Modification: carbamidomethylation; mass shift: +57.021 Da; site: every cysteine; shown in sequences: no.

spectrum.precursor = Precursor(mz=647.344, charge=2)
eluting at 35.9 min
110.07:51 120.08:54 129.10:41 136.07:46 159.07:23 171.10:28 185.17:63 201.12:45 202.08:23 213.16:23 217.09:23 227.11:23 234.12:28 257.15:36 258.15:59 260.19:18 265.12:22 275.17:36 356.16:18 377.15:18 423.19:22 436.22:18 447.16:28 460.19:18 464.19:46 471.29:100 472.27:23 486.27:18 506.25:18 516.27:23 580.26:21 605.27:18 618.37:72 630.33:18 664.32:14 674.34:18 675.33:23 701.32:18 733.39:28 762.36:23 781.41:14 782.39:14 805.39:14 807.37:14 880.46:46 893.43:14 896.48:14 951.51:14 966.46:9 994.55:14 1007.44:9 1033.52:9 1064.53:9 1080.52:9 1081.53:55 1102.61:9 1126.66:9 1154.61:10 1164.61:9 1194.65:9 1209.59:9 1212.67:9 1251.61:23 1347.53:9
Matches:
* VLSNFDFPVQK	99%
PTMs: none | Intensity explained: 38% | Bond coverage: 6 of 10 | Measured neutral mass: 1292.673 Da | Residues whose order the peaks leave open: V1-L2, S3-N4, P8-V9, Q10-K11
Peak assignments: 120.08 = immonium F | 129.10 = y1-H2O | 185.17 = a2 | 213.16 = b2 | 258.15 = y2-NH3 | 275.17 = y2 | 377.15 = internal NFD | 471.29 = y4 | 618.37 = y5 | 733.39 = y6 | 805.39 = b7-H2O | 880.46 = y7 | 1081.53 = y9

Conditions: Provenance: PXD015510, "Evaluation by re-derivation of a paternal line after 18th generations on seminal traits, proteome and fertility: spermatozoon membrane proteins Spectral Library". The sample originates from Oryctolagus cuniculus cuniculus. Recorded for this sample: strain: paternal line R; material: spermatozoa. Protease: trypsin. Instrument used: TripleTOF 5600.